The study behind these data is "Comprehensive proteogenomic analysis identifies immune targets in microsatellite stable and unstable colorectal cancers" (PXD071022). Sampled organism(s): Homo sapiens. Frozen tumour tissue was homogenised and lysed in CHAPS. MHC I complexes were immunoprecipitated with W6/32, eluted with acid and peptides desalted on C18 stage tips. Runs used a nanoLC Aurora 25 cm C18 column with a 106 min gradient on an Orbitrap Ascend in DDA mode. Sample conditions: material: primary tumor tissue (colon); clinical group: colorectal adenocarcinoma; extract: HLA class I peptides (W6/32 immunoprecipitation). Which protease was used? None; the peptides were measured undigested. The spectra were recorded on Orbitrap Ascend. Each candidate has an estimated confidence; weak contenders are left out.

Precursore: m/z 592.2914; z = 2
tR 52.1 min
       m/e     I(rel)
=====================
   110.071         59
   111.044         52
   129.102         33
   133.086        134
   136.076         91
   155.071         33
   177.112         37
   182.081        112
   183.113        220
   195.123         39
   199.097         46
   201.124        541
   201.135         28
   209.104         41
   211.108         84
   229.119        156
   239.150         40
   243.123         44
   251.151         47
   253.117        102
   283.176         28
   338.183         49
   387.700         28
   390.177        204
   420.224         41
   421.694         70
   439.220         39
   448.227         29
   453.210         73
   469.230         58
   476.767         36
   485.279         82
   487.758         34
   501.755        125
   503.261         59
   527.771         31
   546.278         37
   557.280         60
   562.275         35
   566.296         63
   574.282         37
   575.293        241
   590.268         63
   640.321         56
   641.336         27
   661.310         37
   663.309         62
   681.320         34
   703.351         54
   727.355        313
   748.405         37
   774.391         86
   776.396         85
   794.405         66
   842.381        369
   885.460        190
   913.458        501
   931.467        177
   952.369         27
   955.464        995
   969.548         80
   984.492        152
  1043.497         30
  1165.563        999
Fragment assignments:
110.07,immonium H
136.08,immonium Y
182.08,y1
201.12,a2
209.10,internal HA
211.11,b2-18
229.12,b2
251.15,internal HI
253.12,y2
338.18,internal SHI
390.18,y3
421.69,y7^2+
439.22,b4-18
453.21,internal LDSH
469.23,y8-18^2+
501.76,b9^2+
503.26,y4
527.77,y9^2+
640.32,y5
663.31,b6-18
681.32,b6
727.36,y6
776.40,b7-18
794.41,b7
842.38,y7
913.46,b8-18
931.47,b8
955.46,y8
984.49,b9-18
Interpretation: EVLDSHIHAY
ID confidence: 99%
Theoretical neutral mass: 1182.5669 Da; Mass error: +1.1 ppm; Explained intensity: 61%; Backbone bonds with an ion: 9 of 9; Source protein: Receptor-type tyrosine-protein phosphatase zeta (PTPRZ1, P23471); Location: 1999-2008; Species: Homo sapiens; Order taken from the database: none